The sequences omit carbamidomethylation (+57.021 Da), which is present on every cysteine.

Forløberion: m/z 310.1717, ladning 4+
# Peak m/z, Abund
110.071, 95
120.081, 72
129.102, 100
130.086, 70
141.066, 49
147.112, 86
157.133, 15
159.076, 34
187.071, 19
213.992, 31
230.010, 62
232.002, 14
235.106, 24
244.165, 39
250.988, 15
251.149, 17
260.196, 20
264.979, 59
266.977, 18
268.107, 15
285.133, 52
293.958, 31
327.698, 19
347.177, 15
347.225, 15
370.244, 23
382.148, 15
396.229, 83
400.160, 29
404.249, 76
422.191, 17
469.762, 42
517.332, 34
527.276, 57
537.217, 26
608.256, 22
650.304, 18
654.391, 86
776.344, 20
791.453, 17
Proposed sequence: LADFHHIGSIK, 99%
PTMs: none; Molecular formula: C57H88N16O15; Share of listed intensity explained: 70%; From protein: Ly6/PLAUR domain-containing protein 4 (LYPD4, Q6UWN0); Precursor neutral mass: 1236.658 Da; Order taken from the database: L1-A2
Identified fragments:
- immonium H, 110.071
- immonium F, 120.081
- y1-H2O, 129.102
- y1-NH3, 130.086
- y1, 147.112
- a2, 157.133
- internal AD-CO, 159.076
- internal AD, 187.071
- internal HI, 251.149
- y2, 260.196
- internal FH, 285.133
- y6++, 327.698
- y3, 347.225
- y7++, 396.229
- internal DFH, 400.160
- y4, 404.249
- internal FHH, 422.191
- y8++, 469.762
- y5, 517.332
- y9++, 527.276
- internal DFHH, 537.217
- y6, 654.391
- y7, 791.453

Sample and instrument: The sample originates from Homo sapiens. Peptide fragmentation: HCD.